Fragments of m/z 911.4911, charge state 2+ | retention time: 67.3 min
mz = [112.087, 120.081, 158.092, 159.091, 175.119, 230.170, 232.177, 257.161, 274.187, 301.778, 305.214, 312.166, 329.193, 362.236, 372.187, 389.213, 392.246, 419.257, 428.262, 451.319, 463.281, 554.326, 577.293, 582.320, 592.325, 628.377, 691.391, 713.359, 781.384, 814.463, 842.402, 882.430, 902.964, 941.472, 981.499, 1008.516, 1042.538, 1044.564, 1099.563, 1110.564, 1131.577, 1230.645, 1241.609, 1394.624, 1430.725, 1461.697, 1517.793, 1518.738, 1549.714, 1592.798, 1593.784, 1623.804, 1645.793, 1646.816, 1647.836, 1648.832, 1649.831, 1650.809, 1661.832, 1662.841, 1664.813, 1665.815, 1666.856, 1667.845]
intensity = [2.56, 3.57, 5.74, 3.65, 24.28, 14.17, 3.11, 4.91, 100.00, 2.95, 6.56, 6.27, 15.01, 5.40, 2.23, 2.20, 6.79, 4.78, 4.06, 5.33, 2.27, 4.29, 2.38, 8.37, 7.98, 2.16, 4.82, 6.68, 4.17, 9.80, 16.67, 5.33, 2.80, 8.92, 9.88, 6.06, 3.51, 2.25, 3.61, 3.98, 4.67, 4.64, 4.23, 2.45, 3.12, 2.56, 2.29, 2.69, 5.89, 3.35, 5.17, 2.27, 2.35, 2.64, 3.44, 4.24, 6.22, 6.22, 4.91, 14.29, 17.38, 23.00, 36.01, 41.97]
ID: [TMTpro]-SAEVSTEWSIVPGR (prob. 0.99)
PTMs: a TMTpro tag on the N-terminus; Monoisotopic mass: 1820.9593 Da; Explained intensity: 23%; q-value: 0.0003
Explained peaks: 112.09: imm R-NH3; 158.09: y1-NH3; 159.09: imm W; 175.12: y1; 305.21: whole tag; 312.17: y3-NH3; 329.19: y3; 392.25: b1; 428.26: y4; 463.28: b2; 592.33: b3; 628.38: y6; 691.39: b4; 814.46: y7; 902.96: parent-NH3 2+; 1008.52: b7; 1131.58: y10; 1230.65: y11; 1430.73: y13
Another precursor seems to contribute: [TMTpro]-GGYMEVTGFTSDVR [z=2] - 274.19: y2; 389.21: y3; 419.26: b2; 577.29: y5; 582.32: b3; 713.36: b4; 781.38: y7; 842.40: b5; 882.43: y8; 941.47: b6; 981.50: y9; 1549.71: b12

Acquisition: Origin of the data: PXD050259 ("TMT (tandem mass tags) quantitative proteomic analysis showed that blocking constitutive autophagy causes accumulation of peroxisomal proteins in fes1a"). Organism: Arabidopsis thaliana. The sample: material: seedlings; medium: MS solid medium. Proteins were digested with trypsin. Note that the data were acquired on Q Exactive HF with HCD fragmentation.